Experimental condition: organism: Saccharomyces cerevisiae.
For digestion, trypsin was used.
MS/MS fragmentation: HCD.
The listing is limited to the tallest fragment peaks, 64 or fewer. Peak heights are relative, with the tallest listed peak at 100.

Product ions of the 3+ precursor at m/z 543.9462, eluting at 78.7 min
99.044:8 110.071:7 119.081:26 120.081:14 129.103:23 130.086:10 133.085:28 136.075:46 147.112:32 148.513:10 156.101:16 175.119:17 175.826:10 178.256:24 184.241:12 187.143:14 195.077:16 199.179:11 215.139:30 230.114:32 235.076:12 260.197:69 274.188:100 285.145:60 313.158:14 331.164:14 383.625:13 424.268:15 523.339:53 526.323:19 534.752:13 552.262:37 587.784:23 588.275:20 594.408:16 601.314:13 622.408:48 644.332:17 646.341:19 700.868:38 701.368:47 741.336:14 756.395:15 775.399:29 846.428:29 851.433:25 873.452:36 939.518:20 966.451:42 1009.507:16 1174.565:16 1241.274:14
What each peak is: 274.188 y2; 701.368 y12^2+ iso1; 966.451 y8; 700.868 y12^2+; 552.262 y9^2+; 230.114 b2; 851.433 y7; 587.784 y10^2+; 175.119 y1; 644.332 y11^2+; 1174.565 y10; 756.395 y13-NH3^2+; 120.081 F immonium; 110.071 H immonium
Best hit: TQLIAHDSEVFDVR
P(correct): 99%
Mods: none; Elemental formula: C71H112N20O24; Calculated mass: 1628.8158 Da; Error: +0.6 ppm; Bonds covered: 8 of 13; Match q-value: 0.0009; Observed mass: 1628.817 Da; Stretches of unproven order: T1-Q2, S8-D12